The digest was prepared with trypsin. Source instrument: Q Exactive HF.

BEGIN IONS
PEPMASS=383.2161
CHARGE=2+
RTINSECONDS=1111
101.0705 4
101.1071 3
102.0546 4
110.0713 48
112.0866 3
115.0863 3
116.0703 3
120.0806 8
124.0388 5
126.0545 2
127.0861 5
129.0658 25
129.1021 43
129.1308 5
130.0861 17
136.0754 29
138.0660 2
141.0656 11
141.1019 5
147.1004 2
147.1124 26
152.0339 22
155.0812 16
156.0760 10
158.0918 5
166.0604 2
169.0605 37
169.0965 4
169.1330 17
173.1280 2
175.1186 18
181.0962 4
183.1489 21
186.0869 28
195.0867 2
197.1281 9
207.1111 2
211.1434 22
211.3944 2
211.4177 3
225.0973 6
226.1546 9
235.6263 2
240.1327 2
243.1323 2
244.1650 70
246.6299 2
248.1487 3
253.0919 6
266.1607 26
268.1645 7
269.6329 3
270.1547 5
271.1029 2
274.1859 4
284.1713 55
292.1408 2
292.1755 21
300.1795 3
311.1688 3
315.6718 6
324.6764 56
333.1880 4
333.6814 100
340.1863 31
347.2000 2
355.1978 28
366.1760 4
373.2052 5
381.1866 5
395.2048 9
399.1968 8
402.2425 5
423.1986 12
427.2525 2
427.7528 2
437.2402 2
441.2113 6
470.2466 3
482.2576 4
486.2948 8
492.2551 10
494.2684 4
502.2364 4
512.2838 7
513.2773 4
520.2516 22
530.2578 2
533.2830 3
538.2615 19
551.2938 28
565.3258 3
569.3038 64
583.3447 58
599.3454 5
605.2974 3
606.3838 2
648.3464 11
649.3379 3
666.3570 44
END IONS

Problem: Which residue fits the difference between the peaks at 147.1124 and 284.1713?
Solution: Here the gap is 137.0589, a match for histidine (H) with its residue mass of 137.0589.

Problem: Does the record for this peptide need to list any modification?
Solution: No modification to report.

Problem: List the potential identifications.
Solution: VPGLDHK - near certain, 99%

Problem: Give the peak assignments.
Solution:
333.6814	y6++
569.3038	y5
324.6764	y6-H2O++
284.1713	y2
110.0713	H immonium
666.3570	y6
129.1021	y1-H2O
551.2938	y5-H2O
147.1124	y1
266.1607	y2-H2O
520.2516	int(PGLDH)
169.1330	a2
130.0861	y1-NH3
423.1986	int(GLDH)
648.3464	y6-H2O
226.1546	a3
197.1281	b2
399.1968	y3
512.2838	y4
268.1645	int(PGL)
381.1866	y3-H2O
494.2684	y4-H2O
366.1760	int(LDH)
482.2576	b5
101.1071	K immonium

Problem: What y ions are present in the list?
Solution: y1, y2, y3, y4, y5 and y6.

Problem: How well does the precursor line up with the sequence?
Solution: m/z calculated: 383.2163. Resulting error: -0.6 ppm.

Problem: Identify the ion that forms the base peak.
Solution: The ion y6++ accounts for m/z 333.6814: the last 6 residues (PGLDHK), charge 2+.

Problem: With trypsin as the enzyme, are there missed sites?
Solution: No missed sites.